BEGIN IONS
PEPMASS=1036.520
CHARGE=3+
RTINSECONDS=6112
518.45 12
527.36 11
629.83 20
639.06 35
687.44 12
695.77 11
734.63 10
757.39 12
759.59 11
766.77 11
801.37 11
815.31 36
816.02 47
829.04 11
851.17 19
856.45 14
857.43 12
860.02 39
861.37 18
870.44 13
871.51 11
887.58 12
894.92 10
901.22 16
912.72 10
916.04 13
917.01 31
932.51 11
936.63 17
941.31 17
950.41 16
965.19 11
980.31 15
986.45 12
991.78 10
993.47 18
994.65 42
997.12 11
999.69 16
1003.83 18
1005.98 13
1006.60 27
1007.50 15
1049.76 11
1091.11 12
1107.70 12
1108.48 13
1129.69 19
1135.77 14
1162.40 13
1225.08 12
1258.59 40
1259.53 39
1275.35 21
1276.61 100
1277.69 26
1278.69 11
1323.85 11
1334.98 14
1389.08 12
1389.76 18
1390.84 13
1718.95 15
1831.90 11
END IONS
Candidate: VGGTIIYDNTLWGGTVALPAGTPM[+15.9949]SDLDTR
Estimated confidence: 0.60
Precursor neutral mass: 3106.538 Da
Interpreted peaks:
ion	m/z
y8	950.41
y10 +GT	1108.48
y12 +PA	1276.61
y12²⁺	639.06
y13 +L	1389.76
b17	1718.95
b18 +L	1831.90
b19²⁺ +P	965.19
y8-H2O	932.51
y12-H2O	1258.59
b8-H2O	801.37
b11-H2O	1129.69
b16-H2O²⁺	815.31
b20-H2O²⁺	991.78
a10	1006.60
y12-H2O+i	1259.53
y12+i	1277.69

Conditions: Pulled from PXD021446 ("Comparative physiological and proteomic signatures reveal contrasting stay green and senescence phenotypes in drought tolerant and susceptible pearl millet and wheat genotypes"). The study covers Triticum aestivum and [Pennisetum] glaucum subsp. monodii. The sample: extract: total protein, SDS-PAGE pre-fractionated, in-gel tryptic digest. Digestion of the proteins employed trypsin. Acquired on LTQ Orbitrap Elite with CID. Expect fragment mass errors of up to 0.5 m/z.